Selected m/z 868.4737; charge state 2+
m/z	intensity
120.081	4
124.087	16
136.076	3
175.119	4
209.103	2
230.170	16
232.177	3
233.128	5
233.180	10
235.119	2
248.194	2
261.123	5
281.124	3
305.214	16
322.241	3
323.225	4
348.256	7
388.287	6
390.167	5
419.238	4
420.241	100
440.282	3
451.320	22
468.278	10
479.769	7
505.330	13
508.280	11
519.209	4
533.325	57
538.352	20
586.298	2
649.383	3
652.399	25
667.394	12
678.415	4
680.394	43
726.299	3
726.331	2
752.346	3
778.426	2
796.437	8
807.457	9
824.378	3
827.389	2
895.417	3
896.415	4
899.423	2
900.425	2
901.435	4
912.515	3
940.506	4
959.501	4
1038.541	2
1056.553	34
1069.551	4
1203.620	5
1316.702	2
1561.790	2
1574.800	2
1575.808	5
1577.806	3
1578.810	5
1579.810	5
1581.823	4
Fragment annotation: 451.320 -> y1; 538.352 -> y2; 667.394 -> y3; 796.437 -> y4; 959.501 -> y5; 1056.553 -> y6; 1203.620 -> y7; 1316.702 -> y8; 420.241 -> b1; 533.325 -> b2; 680.394 -> b3; 940.506 -> b5; 1069.551 -> b6; 649.383 -> y3-H2O; 778.426 -> y4-H2O; 1038.541 -> y6-H2O; 505.330 -> a2; 652.399 -> a3; 912.515 -> a5; 233.128 -> PY-CO internal; 261.123 -> PY internal; 390.167 -> PYE internal; 519.209 -> PYEE internal; 120.081 -> immonium F; 136.076 -> immonium Y; 305.214 -> intact tag
Best match: [TMTpro]-DLFPYEESK[TMTpro]
Estimated confidence: 0.99
Chemical formula: C68[13C]14H124N12[15N]4O24
Matched intensity: 69%
Bonds covered: 8 of 8
Species: Rattus norvegicus
Order taken from the database: none

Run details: The sample analysed here came from Rattus norvegicus. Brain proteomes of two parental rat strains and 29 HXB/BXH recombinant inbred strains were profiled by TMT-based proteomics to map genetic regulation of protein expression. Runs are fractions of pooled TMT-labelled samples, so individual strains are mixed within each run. The sample was digested using trypsin. Recorded with HCD fragmentation (instrument: Orbitrap Fusion).